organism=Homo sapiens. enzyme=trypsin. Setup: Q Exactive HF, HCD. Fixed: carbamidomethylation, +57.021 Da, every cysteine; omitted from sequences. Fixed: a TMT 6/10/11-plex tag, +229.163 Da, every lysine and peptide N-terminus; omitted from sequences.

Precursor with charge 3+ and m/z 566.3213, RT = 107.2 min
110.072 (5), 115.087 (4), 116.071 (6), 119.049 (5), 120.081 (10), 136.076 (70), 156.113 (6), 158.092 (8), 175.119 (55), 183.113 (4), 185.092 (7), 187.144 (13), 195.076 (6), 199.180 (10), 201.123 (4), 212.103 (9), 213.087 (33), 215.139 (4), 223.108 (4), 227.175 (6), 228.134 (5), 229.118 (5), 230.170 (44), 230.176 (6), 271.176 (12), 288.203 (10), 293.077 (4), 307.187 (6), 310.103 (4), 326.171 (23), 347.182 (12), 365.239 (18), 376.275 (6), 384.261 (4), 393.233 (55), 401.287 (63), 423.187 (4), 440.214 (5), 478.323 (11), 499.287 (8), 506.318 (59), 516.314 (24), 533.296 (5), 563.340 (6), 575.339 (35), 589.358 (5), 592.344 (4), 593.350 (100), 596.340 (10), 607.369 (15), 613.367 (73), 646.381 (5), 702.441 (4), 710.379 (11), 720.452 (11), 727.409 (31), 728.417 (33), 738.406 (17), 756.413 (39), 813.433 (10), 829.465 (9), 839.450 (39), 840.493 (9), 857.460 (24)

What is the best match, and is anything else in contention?
YLSYTLNPDLIR, probability 0.99

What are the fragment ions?
mz,ion
136.08,imm Y
158.09,y1-NH3
175.12,y1
183.11,int(LS-H2O)
185.09,int(PD-CO)
187.14,int(TL-CO)
199.18,int(LI-CO)
201.12,int(LS)
212.10,int(NP)
213.09,int(PD)
215.14,int(TL)
227.18,int(LI)
228.13,int(LN)
229.12,int(DL)
230.17,whole tag
271.18,y2-NH3
288.20,y2
307.19,y5^2+
326.17,int(PDL)
365.24,a1
384.26,y3-NH3
393.23,b1
401.29,y3
440.21,int(LNPD)
478.32,a2
499.29,y4-NH3
506.32,b2
516.31,y4
575.34,b3-H2O
593.35,b3
596.34,y5-NH3
613.37,y5
710.38,y6-NH3
727.41,y6
728.42,a4
738.41,b4-H2O
756.41,b4
829.47,a5
839.45,b5-H2O
840.49,y7
857.46,b5

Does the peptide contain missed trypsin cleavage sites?
None were missed.

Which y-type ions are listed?
y1, y2, y3, y4, y5, y6 and y7.

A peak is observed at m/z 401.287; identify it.
Peak at m/z 401.287, assigned y3: the last 3 residues (LIR), charge 1+.

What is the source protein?
Aminopeptidase N (ANPEP, P15144), residues 844 to 855.